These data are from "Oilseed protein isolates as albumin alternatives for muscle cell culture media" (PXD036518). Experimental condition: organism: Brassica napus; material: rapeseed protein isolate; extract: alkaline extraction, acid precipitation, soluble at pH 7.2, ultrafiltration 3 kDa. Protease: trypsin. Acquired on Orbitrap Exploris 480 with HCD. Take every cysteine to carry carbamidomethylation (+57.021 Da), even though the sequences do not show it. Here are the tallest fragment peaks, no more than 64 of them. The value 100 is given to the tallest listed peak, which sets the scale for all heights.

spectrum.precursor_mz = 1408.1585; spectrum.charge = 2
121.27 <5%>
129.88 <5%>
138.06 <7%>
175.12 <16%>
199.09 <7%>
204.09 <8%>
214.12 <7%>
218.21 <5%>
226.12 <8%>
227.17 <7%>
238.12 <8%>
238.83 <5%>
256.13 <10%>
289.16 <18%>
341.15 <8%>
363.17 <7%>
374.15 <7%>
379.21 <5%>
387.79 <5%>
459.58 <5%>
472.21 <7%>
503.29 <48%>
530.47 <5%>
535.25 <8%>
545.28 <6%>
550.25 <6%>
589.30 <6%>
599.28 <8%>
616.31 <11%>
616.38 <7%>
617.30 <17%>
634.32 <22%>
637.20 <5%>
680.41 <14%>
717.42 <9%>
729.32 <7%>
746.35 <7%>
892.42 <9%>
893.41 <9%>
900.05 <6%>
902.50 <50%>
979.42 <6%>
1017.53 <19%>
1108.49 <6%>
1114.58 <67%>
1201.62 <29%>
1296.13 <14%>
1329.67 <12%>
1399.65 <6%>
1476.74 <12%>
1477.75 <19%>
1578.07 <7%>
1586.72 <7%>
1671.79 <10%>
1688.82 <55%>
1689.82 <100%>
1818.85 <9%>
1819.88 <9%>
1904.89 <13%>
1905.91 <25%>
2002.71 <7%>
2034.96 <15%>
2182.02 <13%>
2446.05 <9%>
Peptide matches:
#1 ATTFNVFESEPDFQSPN(deam)GQTITINR as its M+1 isotope 0.55
Measured neutral mass: 2814.302 Da (M+1 peak)
Peak labels: 175.12 = y1, 214.12 = int. NV, 256.13 = b3-H2O, 289.16 = y2, 363.17 = int. TFN, 503.29 = y4, 535.25 = b5, 616.31 = b6-H2O, 616.38 = y5, 617.30 = b6-NH3, 634.32 = b6, 717.42 = y6, 892.42 = b8-H2O, 893.41 = b8-NH3, 902.50 = y8, 1017.53 = y9, 1108.49 = b10-H2O, 1114.58 = y10, 1201.62 = y11, 1329.67 = y12, 1476.74 = y13, 1477.75 = y13 isotope, 1671.79 = y15-NH3, 1688.82 = y15, 1689.82 = y15 isotope, 1904.89 = y17, 1905.91 = y17 isotope